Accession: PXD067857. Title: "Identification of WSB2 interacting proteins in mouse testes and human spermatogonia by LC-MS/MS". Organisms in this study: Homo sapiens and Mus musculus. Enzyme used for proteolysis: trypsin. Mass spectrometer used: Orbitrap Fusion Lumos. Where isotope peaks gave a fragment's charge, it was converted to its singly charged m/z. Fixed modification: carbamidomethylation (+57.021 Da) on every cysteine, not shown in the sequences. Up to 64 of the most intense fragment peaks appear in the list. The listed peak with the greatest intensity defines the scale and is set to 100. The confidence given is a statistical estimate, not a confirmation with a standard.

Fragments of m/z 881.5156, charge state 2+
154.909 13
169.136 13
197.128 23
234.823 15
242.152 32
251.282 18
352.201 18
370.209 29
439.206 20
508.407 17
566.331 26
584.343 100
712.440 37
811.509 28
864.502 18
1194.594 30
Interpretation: QLQQSGPVLVKPGPSVK
P(correct): 90%
Other contenders: none in contention
Modified residues: none; Matched intensity: 70%; Bond coverage: 5 of 16; Source protein: Immunoglobulin heavy variable 1-36 (Ighv1-36, A0A0A6YXT2); Residues: 22-38; Precursor neutral mass: 1761.017 Da; Peptide ends: one end was not made by the enzyme; Order taken from the database: Q1-L2, Q4-L9, P12-K17
Ion assignments:
154.909 13 unassigned
169.136 13 int PV-CO
197.128 23 int PV
234.823 15 unassigned
242.152 32 b2
251.282 18 unassigned
352.201 18 b3-H2O
370.209 29 b3
439.206 20 unassigned
508.407 17 unassigned
566.331 26 y6-H2O
584.343 100 y6
712.440 37 y7
811.509 28 y8
864.502 18 unassigned
1194.594 30 unassigned